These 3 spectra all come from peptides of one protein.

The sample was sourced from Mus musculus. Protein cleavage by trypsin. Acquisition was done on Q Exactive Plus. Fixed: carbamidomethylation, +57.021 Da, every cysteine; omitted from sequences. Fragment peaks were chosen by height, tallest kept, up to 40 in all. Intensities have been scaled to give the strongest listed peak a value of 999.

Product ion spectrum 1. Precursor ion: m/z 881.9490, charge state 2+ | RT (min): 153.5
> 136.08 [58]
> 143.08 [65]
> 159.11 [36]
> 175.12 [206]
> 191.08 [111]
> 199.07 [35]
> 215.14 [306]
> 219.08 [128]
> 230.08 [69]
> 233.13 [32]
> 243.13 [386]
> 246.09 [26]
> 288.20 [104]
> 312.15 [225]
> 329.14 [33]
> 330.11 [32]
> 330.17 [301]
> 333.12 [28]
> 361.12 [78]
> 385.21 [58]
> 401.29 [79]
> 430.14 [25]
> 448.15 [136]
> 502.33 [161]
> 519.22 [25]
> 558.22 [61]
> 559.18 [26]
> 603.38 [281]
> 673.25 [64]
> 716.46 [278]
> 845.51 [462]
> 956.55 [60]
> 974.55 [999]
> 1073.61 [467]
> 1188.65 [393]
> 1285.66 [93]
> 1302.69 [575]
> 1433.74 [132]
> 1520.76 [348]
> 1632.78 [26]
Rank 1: LESMNDVEELTTLLR
Probability correct: 99%
Annotation:
175.12: y1
288.20: y2
401.29: y3
502.33: y4
603.38: y5
716.46: y6
845.51: y7
974.55: y8
1073.61: y9
1188.65: y10
1302.69: y11
1433.74: y12
1520.76: y13
243.13: b2
330.17: b3
1285.66: y11-NH3
1632.78: y14-NH3
312.15: b3-H2O
558.22: b5-NH3
673.25: b6-NH3
215.14: a2
191.08: SM-CO internal
219.08: SM internal
230.08: ND internal
246.09: MN internal
329.14: NDV internal
333.12: SMN internal
361.12: MND internal
448.15: SMND internal

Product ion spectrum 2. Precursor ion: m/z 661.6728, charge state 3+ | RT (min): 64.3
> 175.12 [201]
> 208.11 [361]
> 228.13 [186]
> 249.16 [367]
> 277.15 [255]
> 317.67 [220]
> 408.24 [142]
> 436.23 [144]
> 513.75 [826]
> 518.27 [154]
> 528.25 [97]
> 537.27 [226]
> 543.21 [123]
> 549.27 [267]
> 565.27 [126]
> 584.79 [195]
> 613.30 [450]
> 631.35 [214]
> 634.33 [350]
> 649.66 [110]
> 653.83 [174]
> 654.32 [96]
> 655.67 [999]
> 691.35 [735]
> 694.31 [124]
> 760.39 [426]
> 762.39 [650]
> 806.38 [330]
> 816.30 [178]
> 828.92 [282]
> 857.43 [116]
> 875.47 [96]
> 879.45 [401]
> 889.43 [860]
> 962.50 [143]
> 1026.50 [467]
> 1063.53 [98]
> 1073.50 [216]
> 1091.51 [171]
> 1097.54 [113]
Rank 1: QPTPNREPTSLAGPSQFR
Probability correct: 99%
Annotation:
175.12: y1
634.33: y5
317.67: y5^2
691.35: y6
762.39: y7
875.47: y8
962.50: y9
828.92: y15^2
879.45: y16^2
208.11: b2-H2O
806.38: b7-NH3
1091.51: b10-NH3
655.67: p-H2O^3

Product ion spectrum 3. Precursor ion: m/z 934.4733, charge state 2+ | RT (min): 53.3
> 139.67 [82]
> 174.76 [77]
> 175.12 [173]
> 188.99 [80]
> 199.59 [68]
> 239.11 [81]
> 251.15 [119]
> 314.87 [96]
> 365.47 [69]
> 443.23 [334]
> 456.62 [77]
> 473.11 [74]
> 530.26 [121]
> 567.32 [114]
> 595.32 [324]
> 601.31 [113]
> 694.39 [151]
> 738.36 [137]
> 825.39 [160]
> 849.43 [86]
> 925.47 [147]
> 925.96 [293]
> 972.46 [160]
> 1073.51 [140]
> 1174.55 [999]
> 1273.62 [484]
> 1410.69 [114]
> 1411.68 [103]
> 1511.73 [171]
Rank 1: LGSVTHVTTFSHASPGNR
Probability correct: 99%
Annotation:
175.12: y1
443.23: y4
530.26: y5
601.31: y6
738.36: y7
825.39: y8
972.46: y9
1073.51: y10
1174.55: y11
1273.62: y12
1410.69: y13
1511.73: y14
849.43: y16^2
595.32: b6
694.39: b7
567.32: a6
925.47: p-H2O^2
925.96: p-NH3^2
239.11: TH internal

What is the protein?
Smoothelin (Smtn, Q921U8).

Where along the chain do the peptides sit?
LESMNDVEELTTLLR (86-100), QPTPNREPTSLAGPSQFR (307-324), LGSVTHVTTFSHASPGNR (519-536).

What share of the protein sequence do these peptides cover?
Sequence coverage is 6% (51 of 923 residues).